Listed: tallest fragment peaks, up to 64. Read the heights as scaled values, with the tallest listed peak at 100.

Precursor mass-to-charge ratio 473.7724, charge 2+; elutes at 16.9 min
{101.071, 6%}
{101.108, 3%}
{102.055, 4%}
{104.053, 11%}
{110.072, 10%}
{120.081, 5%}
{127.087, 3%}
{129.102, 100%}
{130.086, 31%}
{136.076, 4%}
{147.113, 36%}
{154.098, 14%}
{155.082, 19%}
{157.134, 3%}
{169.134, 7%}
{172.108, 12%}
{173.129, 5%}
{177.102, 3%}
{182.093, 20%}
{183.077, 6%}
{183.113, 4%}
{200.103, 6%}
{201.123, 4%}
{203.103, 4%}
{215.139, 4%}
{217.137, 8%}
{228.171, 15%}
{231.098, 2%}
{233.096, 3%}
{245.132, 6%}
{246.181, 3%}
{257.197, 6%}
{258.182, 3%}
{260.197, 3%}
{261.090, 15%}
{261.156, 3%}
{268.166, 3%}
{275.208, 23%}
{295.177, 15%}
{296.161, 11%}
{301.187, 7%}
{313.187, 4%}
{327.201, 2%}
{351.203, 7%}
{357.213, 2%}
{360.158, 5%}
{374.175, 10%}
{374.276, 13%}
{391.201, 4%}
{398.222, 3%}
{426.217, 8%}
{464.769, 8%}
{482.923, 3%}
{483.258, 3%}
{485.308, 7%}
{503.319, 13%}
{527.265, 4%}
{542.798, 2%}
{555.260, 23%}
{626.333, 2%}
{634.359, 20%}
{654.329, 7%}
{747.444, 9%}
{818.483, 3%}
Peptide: QALMEVKK (secure, 99%)
Formula: C41H75N11O12S
Precursor error: -1.6 ppm
Bonds covered: 7 of 7
Species: Mus musculus
Measured neutral mass: 945.530 Da
Order not shown by the fragments: none
Peaks accounted for: 147.113 = y1, 275.208 = y2, 374.276 = y3, 503.319 = y4, 634.359 = y5, 747.444 = y6, 818.483 = y7, 200.103 = b2, 313.187 = b3, 129.102 = y1-H2O, 130.086 = y1-NH3, 257.197 = y2-H2O, 258.182 = y2-NH3, 485.308 = y4-H2O, 182.093 = b2-H2O, 183.077 = b2-NH3, 295.177 = b3-H2O, 296.161 = b3-NH3, 426.217 = b4-H2O, 555.260 = b5-H2O, 654.329 = b6-H2O, 101.071 = a1, 172.108 = a2, 464.769 = prec-H2O^2, 217.137 = int LM-CO, 228.171 = int VK, 233.096 = int ME-CO, 245.132 = int LM, 261.090 = int ME, 357.213 = int EVK, 360.158 = int MEV, 374.175 = int LME, 101.108 = immonium K, 102.055 = immonium E, 104.053 = immonium M

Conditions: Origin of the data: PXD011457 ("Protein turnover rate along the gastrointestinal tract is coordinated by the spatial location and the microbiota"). organism=Mus musculus. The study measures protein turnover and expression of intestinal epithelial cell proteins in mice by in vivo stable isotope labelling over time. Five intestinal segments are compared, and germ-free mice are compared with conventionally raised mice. The sample: fraction: SAX fraction pH 11. The digest was prepared with trypsin. Fragmentation was done with HCD.